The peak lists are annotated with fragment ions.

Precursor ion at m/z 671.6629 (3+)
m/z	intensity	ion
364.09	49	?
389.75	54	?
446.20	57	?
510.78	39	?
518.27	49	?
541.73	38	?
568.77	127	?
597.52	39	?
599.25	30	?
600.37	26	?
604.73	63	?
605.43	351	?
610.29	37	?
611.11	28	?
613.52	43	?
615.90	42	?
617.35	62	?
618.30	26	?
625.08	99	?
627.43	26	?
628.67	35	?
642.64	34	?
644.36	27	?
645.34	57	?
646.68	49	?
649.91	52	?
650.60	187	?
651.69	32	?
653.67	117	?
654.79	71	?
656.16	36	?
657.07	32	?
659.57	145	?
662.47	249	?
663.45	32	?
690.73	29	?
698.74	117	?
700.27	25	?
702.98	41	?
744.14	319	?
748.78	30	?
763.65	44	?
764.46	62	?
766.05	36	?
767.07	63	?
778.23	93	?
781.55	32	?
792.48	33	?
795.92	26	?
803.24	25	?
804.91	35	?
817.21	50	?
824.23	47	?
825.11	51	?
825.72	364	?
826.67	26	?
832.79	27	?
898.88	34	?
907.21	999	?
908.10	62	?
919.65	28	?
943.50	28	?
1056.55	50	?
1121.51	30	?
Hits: no peptide assigned
Observed mass: 2011.967 Da

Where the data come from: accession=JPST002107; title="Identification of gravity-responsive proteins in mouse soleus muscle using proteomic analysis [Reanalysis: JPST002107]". The sample comes from Mus musculus. Experimental condition: strain: C57BL/6J; material: soleus muscle; treatment: hindlimb unloading. The digesting enzyme was trypsin. The peptides were measured on LTQ Orbitrap Elite. Fragments were measured at unit resolution, so match them within 0.5 m/z.